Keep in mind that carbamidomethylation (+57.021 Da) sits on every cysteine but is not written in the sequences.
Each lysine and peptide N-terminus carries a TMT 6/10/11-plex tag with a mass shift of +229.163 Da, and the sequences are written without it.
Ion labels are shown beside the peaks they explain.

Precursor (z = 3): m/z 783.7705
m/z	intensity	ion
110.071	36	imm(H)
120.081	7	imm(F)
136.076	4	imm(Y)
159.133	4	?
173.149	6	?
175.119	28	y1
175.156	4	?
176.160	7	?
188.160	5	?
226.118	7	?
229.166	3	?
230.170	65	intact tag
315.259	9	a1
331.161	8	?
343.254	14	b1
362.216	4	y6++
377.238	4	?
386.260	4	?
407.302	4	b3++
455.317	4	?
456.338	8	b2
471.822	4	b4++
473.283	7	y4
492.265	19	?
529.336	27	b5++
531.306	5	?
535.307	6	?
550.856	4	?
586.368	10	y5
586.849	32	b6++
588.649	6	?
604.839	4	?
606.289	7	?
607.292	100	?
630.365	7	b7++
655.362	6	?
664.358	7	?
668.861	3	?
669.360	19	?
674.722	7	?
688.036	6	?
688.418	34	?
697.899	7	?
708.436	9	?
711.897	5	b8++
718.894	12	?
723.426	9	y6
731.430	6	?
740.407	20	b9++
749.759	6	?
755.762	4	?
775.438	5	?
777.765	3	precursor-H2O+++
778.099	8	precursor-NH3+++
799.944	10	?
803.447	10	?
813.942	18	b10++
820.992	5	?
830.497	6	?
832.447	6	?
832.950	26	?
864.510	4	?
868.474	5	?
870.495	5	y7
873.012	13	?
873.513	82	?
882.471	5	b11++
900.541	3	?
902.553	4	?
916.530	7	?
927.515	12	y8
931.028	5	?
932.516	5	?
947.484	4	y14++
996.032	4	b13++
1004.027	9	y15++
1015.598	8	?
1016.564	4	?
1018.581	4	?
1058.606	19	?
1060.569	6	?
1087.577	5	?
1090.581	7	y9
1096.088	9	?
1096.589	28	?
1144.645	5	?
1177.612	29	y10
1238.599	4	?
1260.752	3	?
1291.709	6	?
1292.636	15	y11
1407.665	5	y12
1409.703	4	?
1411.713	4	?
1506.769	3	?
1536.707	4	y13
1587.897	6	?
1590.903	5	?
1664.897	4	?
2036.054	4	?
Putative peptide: LLKEDDSYGFHLNAIR
Confidence in the match: 0.99
Alternatives: nothing close
Modified residues: only the fixed ones
Formula: C101[13C]8H171N25[15N]2O30
Calculated monoisotopic mass: 2348.2894 Da
Explained intensity: 39%
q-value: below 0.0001
Source protein: Na(+)/H(+) exchange regulatory cofactor NHE-RF3 (Pdzk1, Q9JIL4)
Protein's organism: Mus musculus
Observed mass: 2348.290 Da
Order not shown by the fragments: A14-I15

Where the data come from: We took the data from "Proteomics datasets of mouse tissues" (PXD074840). Sampled organism(s): Mus musculus. Protein cleavage by trypsin. The instrument in this experiment was Orbitrap Exploris 240; ions were fragmented by HCD.